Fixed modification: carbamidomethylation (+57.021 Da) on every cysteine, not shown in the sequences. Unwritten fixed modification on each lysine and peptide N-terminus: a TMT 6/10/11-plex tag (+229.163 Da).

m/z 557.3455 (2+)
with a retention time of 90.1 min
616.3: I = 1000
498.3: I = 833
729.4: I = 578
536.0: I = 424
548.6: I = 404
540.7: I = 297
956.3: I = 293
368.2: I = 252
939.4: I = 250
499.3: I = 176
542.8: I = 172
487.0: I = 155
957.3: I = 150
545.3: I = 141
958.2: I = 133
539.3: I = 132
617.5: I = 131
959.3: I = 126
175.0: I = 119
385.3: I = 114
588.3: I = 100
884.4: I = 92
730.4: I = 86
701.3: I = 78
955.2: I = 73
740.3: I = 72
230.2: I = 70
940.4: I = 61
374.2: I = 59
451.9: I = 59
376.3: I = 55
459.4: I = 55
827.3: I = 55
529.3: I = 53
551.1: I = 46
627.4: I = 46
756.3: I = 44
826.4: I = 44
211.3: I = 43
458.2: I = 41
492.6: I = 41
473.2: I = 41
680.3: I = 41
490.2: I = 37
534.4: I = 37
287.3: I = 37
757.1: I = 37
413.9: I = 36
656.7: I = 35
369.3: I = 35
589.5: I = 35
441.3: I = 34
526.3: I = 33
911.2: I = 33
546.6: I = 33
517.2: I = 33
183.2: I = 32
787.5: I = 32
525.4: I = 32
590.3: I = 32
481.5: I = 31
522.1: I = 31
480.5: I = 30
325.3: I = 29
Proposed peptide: GSIEIPLR
Match confidence: 0.99
Lower-ranked matches: n/a
Share of listed intensity explained: 58%; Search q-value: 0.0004; Protein's organism: Homo sapiens; Precursor neutral mass: 1112.676 Da; Order taken from the database: none
Marked peaks:
175.0,y1
287.3,b1
368.2,y3-NH3
369.3,y3-NH3 isotope
374.2,b2
385.3,y3
487.0,b3
498.3,y4
499.3,y4 isotope
548.6,p-H2O++
588.3,a4
616.3,b4
617.5,b4 isotope
627.4,y5
729.4,b5
730.4,b5 isotope
740.3,y6
826.4,b6
827.3,y7
939.4,b7
940.4,b7 isotope

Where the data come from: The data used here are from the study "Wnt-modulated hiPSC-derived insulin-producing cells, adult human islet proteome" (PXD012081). The sample derives from Homo sapiens. The sample: run type: fraction series; material: hiPSC-derived pancreatic endocrine cells and adult pancreatic islets (mixed in TMT pool); extract: basic pH reversed-phase peptide fraction. Digestion: trypsin. How were the spectra acquired? On Orbitrap Fusion, using CID. MS2 resolution: low (0.5 m/z tolerance).